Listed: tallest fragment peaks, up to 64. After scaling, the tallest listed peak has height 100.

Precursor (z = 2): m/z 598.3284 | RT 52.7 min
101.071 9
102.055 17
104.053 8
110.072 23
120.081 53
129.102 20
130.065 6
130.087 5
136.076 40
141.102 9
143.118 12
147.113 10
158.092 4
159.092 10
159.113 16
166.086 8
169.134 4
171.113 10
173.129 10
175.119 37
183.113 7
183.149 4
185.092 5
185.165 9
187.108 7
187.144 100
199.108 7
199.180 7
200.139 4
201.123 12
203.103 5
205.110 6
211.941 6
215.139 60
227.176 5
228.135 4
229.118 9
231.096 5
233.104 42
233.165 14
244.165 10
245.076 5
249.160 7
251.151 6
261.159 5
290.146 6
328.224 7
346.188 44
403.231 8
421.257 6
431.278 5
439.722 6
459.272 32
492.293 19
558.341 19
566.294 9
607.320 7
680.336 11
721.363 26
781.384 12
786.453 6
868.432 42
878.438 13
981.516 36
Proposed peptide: TLLFNDAFVR
How sure: confident
PTMs: none | Calculated monoisotopic mass: 1194.6397 Da | Intensity explained: 44% | Cleavages seen: 7 of 9 | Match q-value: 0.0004 | Source protein: Histone demethylase JHD2 (JHD2, P47156) | Protein's organism: Saccharomyces cerevisiae | Specificity: one end was not made by the enzyme | Order not shown by the fragments: T1-L2, F8-V9
Assignments: y1 (175.119), y3 (421.257), y4 (492.293), y5 (607.320), y6 (721.363), y7 (868.432), y8 (981.516), b2 (215.139), b3 (328.224), y1-NH3 (158.092), a2 (187.144), int. LL-CO (199.180), int. LL (227.176), int. LF-CO (233.165), int. LF (261.159), F immonium (120.081)

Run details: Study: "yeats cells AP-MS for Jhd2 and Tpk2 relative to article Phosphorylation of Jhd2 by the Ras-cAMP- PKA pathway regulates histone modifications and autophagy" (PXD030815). Sampled organism(s): Saccharomyces cerevisiae. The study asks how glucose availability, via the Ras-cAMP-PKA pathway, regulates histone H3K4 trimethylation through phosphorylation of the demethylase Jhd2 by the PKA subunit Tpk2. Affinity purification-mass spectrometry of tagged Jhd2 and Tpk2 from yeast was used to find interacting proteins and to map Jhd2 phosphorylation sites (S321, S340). Experimental condition: material: affinity-purified protein complexes from cell lysate; medium: YPD rich medium; time: grown to OD600 1.0; extract: anti-FLAG or IgG bead affinity purification, on-bead trypsin digest. Protein digestion was performed with trypsin. Run on Q Exactive HF, fragmented with HCD.